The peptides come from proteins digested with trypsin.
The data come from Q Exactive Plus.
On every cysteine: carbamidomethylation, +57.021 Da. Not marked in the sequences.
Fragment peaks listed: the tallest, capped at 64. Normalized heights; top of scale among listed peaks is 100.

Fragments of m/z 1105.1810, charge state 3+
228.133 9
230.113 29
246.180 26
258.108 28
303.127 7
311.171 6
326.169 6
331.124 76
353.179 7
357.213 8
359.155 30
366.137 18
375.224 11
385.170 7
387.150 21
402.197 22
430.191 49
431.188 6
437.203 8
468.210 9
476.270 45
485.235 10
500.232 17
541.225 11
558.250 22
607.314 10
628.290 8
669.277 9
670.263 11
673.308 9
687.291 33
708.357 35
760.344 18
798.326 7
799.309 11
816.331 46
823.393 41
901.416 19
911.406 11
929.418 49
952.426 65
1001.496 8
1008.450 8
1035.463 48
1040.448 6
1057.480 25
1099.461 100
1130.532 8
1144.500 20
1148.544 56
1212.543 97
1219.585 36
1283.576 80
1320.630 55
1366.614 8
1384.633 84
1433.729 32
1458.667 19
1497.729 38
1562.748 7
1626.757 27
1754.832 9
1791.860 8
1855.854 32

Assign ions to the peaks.
246.180 y2 +VK, 375.224 y3 +E, 476.270 y4 +T, 607.314 y5 +M, 708.357 y6 +T, 823.393 y7 +D, 952.426 y8 +E, 1099.461 y9 +M[Oxidation], 1212.543 y10 +L, 1283.576 y11 +A, 1384.633 y12 +T, 1497.729 y13 +L, 1626.757 y14 +E, 1754.832 y15 +Q, 1855.854 y16 +T, 331.124 b3 +SDQ, 430.191 b4 +V, 558.250 b5 +Q, 687.291 b6 +E, 816.331 b7 +E, 929.418 b8 +L, 1057.480 b9 +Q, 1144.500 b10 +S, 1458.667 b13 +SQV, 357.213 y3-H2O, 468.210 y8-NH3(2+), 1035.463 y9-CH4SO, 1148.544 y10-CH4SO, 1219.585 y11-CH4SO, 1320.630 y12-CH4SO, 1366.614 y12-H2O, 1562.748 y14-CH4SO, 1791.860 y16-CH4SO, 541.225 b5-NH3, 669.277 b6-H2O, 670.263 b6-NH3, 798.326 b7-H2O, 799.309 b7-NH3, 911.406 b8-H2O, 1040.448 b9-NH3, 303.127 a3, 402.197 a4, 228.133 int. QV, 230.113 int. TQ, 258.108 int. QE, 359.155 int. TQE, 387.150 int. QEE, 431.188 int. QSSQ, 485.235 int. QVQE, 500.232 int. QEEL

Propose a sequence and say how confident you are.
SDQVQEELQSSQVTQELTALM[Oxidation]EDTMTEVK [very strong, 99%]